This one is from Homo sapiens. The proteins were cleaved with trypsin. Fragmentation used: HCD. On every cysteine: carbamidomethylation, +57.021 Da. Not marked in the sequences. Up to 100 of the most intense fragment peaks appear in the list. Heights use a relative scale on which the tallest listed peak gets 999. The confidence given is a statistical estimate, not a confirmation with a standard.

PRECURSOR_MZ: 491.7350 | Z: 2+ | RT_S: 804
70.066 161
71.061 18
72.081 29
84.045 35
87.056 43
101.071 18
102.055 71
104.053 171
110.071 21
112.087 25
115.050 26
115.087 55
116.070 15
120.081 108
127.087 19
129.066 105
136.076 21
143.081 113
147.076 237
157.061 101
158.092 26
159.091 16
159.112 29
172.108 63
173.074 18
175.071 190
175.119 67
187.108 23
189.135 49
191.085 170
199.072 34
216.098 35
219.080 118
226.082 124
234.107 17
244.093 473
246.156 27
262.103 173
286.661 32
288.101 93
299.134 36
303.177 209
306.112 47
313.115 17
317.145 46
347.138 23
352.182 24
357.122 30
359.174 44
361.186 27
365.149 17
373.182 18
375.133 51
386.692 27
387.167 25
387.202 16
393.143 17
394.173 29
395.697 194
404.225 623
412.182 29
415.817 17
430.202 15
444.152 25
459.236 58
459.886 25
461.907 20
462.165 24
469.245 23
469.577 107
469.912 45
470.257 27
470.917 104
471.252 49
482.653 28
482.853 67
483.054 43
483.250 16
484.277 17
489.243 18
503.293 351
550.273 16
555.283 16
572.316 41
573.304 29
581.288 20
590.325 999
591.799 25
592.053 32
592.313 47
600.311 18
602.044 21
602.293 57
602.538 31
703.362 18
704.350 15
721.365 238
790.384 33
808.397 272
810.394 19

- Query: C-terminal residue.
  Arginine [R].

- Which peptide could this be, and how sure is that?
  SSSMSVTGGR(+14.02)
ID confidence: confident, 99%

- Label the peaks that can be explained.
  72.081	imm V
87.056	internal GG-28
104.053	imm M
115.050	internal GG
147.076	a2
157.061	b2-18
159.112	internal SV-28
172.108	y1-17
175.071	b2
187.108	internal SV
189.135	y1
191.085	internal SM-28
216.098	internal TGG
219.080	internal SM
234.107	a3
244.093	b3-18
246.156	y2
262.103	b3
286.661	y6-18(2+)
288.101	internal SSM-18
303.177	y3
306.112	internal SSM
352.182	y7-18(2+)
361.186	y7(2+)
365.149	a4
375.133	b4-18
387.202	y4-17
393.143	b4
395.697	y8-18(2+)
404.225	y4
462.165	b5-18
503.293	y5
572.316	y6-18
573.304	y6-17
590.325	y6
703.362	y7-18
721.365	y7
790.384	y8-18
808.397	y8

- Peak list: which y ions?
  y1, y2, y3, y4, y5, y6, y7 and y8.

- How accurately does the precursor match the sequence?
  The deviation from the calculated m/z of 491.7347 is +0.5 ppm.